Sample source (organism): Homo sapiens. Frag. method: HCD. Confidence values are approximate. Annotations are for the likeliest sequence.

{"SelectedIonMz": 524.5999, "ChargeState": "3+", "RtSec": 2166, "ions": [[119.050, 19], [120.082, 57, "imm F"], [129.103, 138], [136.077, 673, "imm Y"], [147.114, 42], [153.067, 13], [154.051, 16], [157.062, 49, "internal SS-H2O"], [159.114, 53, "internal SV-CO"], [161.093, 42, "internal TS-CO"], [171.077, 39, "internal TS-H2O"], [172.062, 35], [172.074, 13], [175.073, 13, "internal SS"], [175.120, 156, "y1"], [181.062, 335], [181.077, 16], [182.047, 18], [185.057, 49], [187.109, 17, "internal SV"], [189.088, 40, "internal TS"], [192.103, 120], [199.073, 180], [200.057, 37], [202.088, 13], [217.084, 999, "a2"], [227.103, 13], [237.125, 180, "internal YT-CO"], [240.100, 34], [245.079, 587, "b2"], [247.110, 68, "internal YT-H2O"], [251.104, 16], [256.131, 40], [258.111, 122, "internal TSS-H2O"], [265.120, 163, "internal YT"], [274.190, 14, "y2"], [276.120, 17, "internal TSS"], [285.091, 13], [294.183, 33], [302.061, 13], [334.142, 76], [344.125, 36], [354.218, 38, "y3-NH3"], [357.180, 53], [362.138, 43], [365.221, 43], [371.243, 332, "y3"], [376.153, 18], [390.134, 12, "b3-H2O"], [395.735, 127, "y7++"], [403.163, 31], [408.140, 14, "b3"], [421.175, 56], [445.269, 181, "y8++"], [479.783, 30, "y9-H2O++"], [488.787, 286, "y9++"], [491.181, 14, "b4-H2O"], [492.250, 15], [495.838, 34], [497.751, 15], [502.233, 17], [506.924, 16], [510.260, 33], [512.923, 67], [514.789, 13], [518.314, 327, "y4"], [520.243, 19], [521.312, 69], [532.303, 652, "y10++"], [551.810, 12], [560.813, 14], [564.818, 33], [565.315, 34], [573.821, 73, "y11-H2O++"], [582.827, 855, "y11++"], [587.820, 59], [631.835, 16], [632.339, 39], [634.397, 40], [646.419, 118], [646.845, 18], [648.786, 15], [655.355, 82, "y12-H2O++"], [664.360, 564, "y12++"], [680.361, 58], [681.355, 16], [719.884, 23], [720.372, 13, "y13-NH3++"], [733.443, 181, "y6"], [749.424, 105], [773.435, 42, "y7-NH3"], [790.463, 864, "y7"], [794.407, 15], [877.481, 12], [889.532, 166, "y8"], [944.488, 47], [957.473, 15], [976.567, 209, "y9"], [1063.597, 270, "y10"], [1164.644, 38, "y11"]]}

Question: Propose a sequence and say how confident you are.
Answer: DEYTSSVGSKFPVR
Confidence: secure
Probably mixed in: NGQDLGVAFK (2+, m/z 524.78): y1 147.114, b2 172.074, y2 294.183, y3 365.221, y5 521.312, y6 634.397, y7 749.424, y8 877.481